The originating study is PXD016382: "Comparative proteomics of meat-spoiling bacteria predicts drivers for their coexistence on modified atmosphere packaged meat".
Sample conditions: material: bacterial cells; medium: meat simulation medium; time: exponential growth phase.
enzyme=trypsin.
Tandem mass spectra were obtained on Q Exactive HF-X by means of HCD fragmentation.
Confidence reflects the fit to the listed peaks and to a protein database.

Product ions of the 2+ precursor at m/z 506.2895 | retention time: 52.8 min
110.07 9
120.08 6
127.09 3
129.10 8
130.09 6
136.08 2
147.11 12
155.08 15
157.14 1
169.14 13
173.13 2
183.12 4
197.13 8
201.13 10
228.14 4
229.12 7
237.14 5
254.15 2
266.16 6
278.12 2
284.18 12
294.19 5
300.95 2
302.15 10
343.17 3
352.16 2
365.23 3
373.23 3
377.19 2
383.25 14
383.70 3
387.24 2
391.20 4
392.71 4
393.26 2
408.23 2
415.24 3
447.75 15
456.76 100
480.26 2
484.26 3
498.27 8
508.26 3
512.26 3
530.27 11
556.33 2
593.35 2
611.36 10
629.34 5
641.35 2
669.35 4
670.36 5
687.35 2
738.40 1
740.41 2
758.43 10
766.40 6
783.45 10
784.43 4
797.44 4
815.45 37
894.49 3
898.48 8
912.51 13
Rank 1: VPGFIDVHK [secure, 99%]
Modifications: none
Formula: C48H74N12O12
Calculated mass: 1010.5549 Da
Mass error: +9.4 ppm
Matched intensity: 80%
Cleavages seen: 8 of 8
Measured neutral mass: 1010.564 Da
Residues whose order the peaks leave open: none
Assigned peaks: {"110.07": "immonium H", "120.08": "immonium F", "127.09": "PG-CO internal", "129.10": "y1-H2O", "130.09": "y1-NH3", "147.11": "y1", "155.08": "PG internal", "169.14": "a2", "197.13": "b2", "201.13": "ID-CO internal", "229.12": "ID internal", "237.14": "VH internal", "254.15": "b3", "266.16": "y2-H2O", "284.18": "y2", "302.15": "PGF internal", "352.16": "DVH internal", "365.23": "y3-H2O", "383.25": "y3", "408.23": "y7++", "415.24": "PGFI internal", "447.75": "y8-H2O++", "456.76": "y8++", "480.26": "y4-H2O", "498.27": "y4", "530.27": "PGFID internal", "593.35": "y5-H2O", "611.36": "y5", "629.34": "b6", "740.41": "y6-H2O", "758.43": "y6", "797.44": "y7-H2O", "815.45": "y7", "894.49": "y8-H2O", "912.51": "y8"}